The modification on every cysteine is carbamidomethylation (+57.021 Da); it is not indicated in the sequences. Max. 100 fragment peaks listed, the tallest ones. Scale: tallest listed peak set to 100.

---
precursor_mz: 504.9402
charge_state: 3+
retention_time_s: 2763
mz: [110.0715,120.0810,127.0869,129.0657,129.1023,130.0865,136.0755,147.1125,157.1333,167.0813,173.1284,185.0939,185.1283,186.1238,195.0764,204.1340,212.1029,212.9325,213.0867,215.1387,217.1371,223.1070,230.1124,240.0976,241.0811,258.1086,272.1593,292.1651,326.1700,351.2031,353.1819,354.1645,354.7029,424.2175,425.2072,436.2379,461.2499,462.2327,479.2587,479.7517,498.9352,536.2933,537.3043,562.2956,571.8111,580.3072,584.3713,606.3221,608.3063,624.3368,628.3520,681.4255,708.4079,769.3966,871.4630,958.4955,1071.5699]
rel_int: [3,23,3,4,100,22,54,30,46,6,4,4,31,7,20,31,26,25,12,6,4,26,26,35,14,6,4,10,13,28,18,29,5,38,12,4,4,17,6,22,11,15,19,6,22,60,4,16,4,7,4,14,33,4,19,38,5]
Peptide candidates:
1) QEIALSYKTQFGK - secure, 99%
PTMs: none; Precursor mass error: +0.2 ppm; Intensity explained: 81%; Bond coverage: 11 of 12; Observed mass: 1511.799 Da
Interpreted peaks: {"120.08": "Imm-F", "129.10": "y1-H2O", "130.09": "y1-NH3", "136.08": "Imm-Y", "147.11": "y1", "157.13": "internal-IA-CO", "185.13": "internal-IA", "186.12": "y2-H2O", "204.13": "y2", "230.11": "a2", "240.10": "b2-H2O", "241.08": "b2-NH3", "258.11": "b2", "272.16": "internal-ALS", "292.17": "internal-YK", "351.20": "y3", "353.18": "b3-H2O", "354.16": "b3-NH3", "354.70": "y6 2+", "424.22": "b4-H2O", "425.21": "b4-NH3", "436.24": "y7 2+", "461.25": "y4-H2O", "462.23": "y4-NH3", "479.26": "y4", "479.75": "y8 2+", "498.94": "precursor-H2O 3+", "536.29": "y9 2+", "537.30": "b5-H2O", "562.30": "y5-H2O", "571.81": "y10 2+", "580.31": "y5", "624.34": "b6-H2O", "628.35": "y11 2+", "708.41": "y6", "871.46": "y7", "958.50": "y8", "1071.57": "y9"}

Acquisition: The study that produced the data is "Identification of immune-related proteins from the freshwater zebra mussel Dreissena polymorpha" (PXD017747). The origin of the sample is Dreissena polymorpha. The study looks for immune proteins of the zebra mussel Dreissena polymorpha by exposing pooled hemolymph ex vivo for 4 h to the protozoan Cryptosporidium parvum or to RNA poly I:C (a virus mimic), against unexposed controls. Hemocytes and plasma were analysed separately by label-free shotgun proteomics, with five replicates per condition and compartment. The sample was digested using trypsin. Spectra were acquired on Q Exactive HF.